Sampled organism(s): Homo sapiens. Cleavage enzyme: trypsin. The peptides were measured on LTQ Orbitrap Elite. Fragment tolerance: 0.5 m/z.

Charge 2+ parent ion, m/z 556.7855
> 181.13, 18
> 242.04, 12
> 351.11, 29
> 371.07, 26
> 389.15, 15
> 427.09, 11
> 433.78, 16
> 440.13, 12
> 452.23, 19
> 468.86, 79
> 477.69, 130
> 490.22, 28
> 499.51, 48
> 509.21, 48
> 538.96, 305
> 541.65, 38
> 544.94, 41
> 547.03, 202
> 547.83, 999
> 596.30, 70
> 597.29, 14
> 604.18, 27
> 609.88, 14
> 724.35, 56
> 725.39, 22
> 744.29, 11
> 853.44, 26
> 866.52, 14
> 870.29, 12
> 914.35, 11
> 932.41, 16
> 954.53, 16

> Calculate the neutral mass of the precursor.
1111.556 Da; that is (m/z − 1.00728) times 2.

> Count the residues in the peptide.
Residues: 11.

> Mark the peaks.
{"181.13": "y1 +R[Label:13C(6)]", "351.11": "y3 +GI", "452.23": "y4 +T", "509.21": "y5 +G", "596.30": "y6 +S", "724.35": "y7 +Q", "853.44": "y8 +E", "477.69": "y9^2+ +T", "389.15": "b4", "604.18": "b6 +QS", "932.41": "b10", "468.86": "y9-18^2+", "242.04": "b3-18", "371.07": "b4-18", "744.29": "b8-18", "914.35": "b10-18", "547.83": "precursor-18^2+", "597.29": "y6 isotope", "725.39": "y7 isotope"}

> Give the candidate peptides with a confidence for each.
  SATEQSGTGIR[Label:13C(6)]: 99%

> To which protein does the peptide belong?
Apoptosis-inducing factor 1, mitochondrial (AIFM1, O95831), residues 519 to 529.

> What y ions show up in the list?
y1, y3, y4, y5, y6, y7, y8 and y9.